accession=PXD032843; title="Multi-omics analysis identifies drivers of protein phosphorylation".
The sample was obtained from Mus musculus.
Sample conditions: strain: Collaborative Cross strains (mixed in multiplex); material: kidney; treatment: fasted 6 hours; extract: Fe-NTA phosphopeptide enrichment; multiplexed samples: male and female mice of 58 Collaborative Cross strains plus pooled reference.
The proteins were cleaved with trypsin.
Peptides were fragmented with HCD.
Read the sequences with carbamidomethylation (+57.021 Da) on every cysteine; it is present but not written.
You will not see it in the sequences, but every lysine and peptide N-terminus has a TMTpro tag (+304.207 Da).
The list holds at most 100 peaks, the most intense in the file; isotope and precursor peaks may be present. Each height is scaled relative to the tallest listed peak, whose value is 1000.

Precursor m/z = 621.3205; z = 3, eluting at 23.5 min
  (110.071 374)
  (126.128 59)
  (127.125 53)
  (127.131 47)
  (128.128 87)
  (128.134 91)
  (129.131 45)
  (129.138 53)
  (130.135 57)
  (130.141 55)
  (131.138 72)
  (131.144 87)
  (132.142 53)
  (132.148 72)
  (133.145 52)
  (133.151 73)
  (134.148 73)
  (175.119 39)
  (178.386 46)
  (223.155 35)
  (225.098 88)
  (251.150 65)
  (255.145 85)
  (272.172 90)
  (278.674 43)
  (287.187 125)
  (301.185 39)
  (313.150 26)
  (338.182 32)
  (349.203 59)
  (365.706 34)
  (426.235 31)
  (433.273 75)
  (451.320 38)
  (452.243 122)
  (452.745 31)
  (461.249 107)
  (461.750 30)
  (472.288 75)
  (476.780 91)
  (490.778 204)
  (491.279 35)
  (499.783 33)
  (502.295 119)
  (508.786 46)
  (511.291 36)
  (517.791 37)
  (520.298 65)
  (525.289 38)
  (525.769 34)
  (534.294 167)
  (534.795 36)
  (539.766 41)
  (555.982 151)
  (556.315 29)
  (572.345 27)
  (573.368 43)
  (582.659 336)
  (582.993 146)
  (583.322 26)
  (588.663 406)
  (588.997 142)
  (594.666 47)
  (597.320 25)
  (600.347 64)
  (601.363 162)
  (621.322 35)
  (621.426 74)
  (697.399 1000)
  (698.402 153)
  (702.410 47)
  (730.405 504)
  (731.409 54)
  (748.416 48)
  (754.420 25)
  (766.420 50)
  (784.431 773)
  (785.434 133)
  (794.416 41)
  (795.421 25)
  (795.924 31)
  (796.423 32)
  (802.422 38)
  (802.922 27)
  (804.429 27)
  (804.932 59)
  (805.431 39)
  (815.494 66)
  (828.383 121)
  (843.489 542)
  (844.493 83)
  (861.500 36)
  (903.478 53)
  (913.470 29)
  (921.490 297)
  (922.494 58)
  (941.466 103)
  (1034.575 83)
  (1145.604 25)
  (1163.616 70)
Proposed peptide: QS[Phospho]VELHSPQSLPR [very strong]
Mods: phosphorylation on S2
Theoretical neutral mass: 1860.9420 Da
Backbone bonds with an ion: 10 of 12
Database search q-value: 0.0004
From protein: Aquaporin-2 (Aqp2, P56402)
Location: 255-267
Precursor neutral mass: 1860.940 Da
Fragment annotation:
- Imm-H, 110.071
- reporter, 126.128
- reporter, 127.125
- reporter, 127.131
- reporter, 128.128
- reporter, 128.134
- reporter, 129.131
- reporter, 129.138
- reporter, 130.135
- reporter, 130.141
- reporter, 131.138
- reporter, 131.144
- reporter, 132.142
- reporter, 132.148
- reporter, 133.145
- reporter, 133.151
- reporter, 134.148
- y1, 175.119
- int(LH-CO), 223.155
- int(HS), 225.098
- int(LH), 251.150
- y2-NH3, 255.145
- y2, 272.172
- int(SPQ), 313.150
- int(LHS), 338.182
- y6(2+), 349.203
- int(PQSL), 426.235
- b1, 433.273
- y8-H2O(2+), 452.243
- y8-H2O(2+)+i, 452.745
- y8(2+), 461.249
- y8(2+)+i, 461.750
- y4, 472.288
- b6-H3PO4(2+), 490.778
- b6-H3PO4(2+)+i, 491.279
- b2-H3PO4, 502.295
- y9-H2O(2+), 508.786
- y9(2+), 517.791
- b7-H3PO4(2+), 534.294
- b7-H3PO4(2+)+i, 534.795
- b6(2+), 539.766
- prec-H3PO4(3+), 588.663
- prec-H3PO4(3+)+i, 588.997
- y5, 600.347
- b3-H3PO4, 601.363
- prec(3+), 621.322
- y6, 697.399
- y6+i, 698.402
- b4-H3PO4, 730.405
- b4-H3PO4+i, 731.409
- y7-H2O, 766.420
- y7, 784.431
- y7+i, 785.434
- b4, 828.383
- b5-H3PO4, 843.489
- b5-H3PO4+i, 844.493
- y8-H2O, 903.478
- a5, 913.470
- y8, 921.490
- y8+i, 922.494
- b5, 941.466
- y9, 1034.575
- y10-H2O, 1145.604
- y10, 1163.616